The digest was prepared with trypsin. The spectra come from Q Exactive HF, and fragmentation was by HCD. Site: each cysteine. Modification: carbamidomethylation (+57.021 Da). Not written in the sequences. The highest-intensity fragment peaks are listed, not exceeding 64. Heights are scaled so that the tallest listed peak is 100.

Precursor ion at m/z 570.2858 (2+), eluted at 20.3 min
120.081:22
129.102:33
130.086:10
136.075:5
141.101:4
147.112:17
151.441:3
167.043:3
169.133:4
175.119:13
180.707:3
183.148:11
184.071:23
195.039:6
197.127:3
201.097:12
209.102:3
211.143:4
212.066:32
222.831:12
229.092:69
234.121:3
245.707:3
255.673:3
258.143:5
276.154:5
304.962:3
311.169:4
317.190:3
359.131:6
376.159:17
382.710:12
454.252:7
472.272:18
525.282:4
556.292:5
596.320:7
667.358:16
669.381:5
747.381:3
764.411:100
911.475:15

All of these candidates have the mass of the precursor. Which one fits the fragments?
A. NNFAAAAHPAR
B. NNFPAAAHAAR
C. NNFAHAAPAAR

B fits best.

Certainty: very strong
Annotated peaks:
764.411: y8
229.092: b2
212.066: b2-NH3
120.081: Imm-F
376.159: b3
667.358: y7
911.475: y9
175.119: y1
201.097: a2
382.710: y8++
596.320: y6
454.252: y4
359.131: b3-NH3
525.282: y5
311.169: PAAA internal
209.102: AH internal
317.190: y3
747.381: y8-NH3